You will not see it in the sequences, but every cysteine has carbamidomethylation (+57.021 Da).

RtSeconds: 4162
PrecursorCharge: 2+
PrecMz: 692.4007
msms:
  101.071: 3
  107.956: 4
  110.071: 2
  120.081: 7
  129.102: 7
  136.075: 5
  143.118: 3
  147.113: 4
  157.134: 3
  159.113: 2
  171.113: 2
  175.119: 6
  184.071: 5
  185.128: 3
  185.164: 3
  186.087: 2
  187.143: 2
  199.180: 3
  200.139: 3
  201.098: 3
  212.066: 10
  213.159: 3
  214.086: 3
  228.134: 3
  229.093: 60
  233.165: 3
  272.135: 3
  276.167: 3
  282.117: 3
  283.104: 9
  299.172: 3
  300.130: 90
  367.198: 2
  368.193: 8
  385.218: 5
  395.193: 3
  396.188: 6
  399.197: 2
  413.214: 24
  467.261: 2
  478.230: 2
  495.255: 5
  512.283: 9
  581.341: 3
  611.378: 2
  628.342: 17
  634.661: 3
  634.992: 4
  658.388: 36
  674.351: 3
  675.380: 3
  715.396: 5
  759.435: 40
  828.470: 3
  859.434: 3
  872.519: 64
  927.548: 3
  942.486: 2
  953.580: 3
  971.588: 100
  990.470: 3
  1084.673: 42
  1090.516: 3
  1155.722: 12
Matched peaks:
ion	m/z
y9	971.588
b3	300.130
y8	872.519
b2	229.093
y10	1084.673
y7	759.435
y6	658.388
b4	413.214
b2-NH3	212.066
b3-NH3	283.104
b5	512.283
b4-NH3	396.188
y1	175.119
b5-NH3	495.255
a4	385.218
int. IV	213.159
a3	272.135
int. AI	185.128
y9-H2O	953.580
int. NAI	299.172
a2	201.098
int. AI-CO	157.134
b3-H2O	282.117
int. IV-CO	185.164
int. NA	186.087
What it could be: {"NNAIVLTPSVTVR": 0.99}
PTMs: none
Monoisotopic mass: 1382.7882 Da
Precursor error: -1.0 ppm
Bonds covered: 7 of 12
Stretches of unproven order: P8-V12

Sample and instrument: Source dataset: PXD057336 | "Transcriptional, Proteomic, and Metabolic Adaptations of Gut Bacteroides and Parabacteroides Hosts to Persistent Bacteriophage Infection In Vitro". Pellets and lyophilized supernatants were lysed in SDS/TEAB, reduced with DTT, alkylated with IAA and trypsin-digested on S-Trap columns. 1D nanoLC-MS/MS ran on a 75 cm C18 column with a 140 min gradient on an Orbitrap Exploris 480, top-15 DDA. The sample was digested using trypsin. These are HCD spectra acquired on Orbitrap Exploris 480.